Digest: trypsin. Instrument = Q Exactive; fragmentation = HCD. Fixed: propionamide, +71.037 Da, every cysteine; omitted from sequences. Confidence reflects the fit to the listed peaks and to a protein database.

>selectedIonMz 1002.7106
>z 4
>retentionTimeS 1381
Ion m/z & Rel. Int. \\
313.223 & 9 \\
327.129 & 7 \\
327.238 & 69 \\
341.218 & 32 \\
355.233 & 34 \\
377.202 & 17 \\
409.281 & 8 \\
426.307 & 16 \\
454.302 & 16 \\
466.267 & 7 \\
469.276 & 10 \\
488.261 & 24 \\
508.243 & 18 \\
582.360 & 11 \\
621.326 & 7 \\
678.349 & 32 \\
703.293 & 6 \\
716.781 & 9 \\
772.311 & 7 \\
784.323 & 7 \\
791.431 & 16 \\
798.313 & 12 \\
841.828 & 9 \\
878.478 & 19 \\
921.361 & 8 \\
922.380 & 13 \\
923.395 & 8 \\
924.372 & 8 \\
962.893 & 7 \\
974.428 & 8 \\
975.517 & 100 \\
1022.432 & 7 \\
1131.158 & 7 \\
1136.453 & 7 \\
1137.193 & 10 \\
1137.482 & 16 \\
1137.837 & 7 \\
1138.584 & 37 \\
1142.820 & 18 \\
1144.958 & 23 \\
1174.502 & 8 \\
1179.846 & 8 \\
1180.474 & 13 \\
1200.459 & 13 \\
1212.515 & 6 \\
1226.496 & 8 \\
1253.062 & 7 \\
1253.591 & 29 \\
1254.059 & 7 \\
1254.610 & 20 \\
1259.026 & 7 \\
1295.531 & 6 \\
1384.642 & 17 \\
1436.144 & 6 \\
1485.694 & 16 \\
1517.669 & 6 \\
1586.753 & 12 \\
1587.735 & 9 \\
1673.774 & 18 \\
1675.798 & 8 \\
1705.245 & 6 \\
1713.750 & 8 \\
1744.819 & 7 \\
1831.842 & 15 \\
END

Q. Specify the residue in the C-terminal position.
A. K = lysine.

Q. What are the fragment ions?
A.
ion	m/z
int PND	327.129
a4	327.238
int IVQ	341.218
b4	355.233
y3	377.202
a5	426.307
b5	454.302
y9²⁺	488.261
y4	508.243
b6	582.360
y5	621.326
y6	678.349
y7	791.431
y9	975.517
y10	1138.584
y31³⁺	1142.820
y23²⁺	1253.062
y11	1253.591
y12	1384.642
y13	1485.694
y14	1586.753
y15	1673.774
y31²⁺	1713.750
y16	1744.819
y17	1831.842

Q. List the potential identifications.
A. LAGIVQPNDGQCHVGSDNHYSASTTMDYPSLGLMTEK
How sure: 99%
Close rivals: none in contention

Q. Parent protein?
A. Integrin beta-3 (ITGB3, P05106), residues 288 to 324.